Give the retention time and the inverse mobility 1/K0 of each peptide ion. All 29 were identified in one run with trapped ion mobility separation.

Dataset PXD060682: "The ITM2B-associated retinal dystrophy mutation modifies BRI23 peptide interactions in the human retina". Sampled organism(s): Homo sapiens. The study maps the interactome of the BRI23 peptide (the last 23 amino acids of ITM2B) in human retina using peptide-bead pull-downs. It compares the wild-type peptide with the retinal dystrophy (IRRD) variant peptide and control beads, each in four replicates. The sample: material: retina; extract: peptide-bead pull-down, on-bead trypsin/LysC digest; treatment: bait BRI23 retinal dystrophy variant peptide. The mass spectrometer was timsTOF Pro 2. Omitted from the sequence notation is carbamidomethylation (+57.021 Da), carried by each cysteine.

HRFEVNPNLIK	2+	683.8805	19.6	0.991
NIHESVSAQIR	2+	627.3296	11.4	0.945
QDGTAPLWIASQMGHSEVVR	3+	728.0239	34.7	1.027
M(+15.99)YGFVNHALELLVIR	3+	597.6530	42.1	0.877
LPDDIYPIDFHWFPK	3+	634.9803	41.9	0.926
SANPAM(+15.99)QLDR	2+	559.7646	14.4	0.874
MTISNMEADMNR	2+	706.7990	24.1	0.989
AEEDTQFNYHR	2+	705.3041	11.4	0.994
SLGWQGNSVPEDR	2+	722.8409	19.8	0.995
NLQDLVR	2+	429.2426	20.7	0.784
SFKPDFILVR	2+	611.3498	32.2	0.964
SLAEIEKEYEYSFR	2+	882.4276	34.0	1.161
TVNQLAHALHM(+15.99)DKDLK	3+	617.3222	24.5	0.888
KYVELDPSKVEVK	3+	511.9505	18.5	0.849
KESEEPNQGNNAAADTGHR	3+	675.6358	5.1	0.868
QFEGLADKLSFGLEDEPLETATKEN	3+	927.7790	37.7	1.037
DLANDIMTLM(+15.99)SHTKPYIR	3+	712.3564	37.8	0.978
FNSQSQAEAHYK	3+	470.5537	7.8	0.767
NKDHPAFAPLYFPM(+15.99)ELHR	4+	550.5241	34.5	0.883
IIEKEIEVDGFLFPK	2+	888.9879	36.9	1.185
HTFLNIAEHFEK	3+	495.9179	27.9	0.822
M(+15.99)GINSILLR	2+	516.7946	33.6	0.855
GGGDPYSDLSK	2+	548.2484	13.3	0.864
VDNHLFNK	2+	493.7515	11.5	0.841
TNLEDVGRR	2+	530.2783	9.6	0.876
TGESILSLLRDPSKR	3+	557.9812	33.7	0.845
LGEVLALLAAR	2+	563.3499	40.6	0.943
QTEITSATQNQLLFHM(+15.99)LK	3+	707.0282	36.2	0.962
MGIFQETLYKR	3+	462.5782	27.9	0.773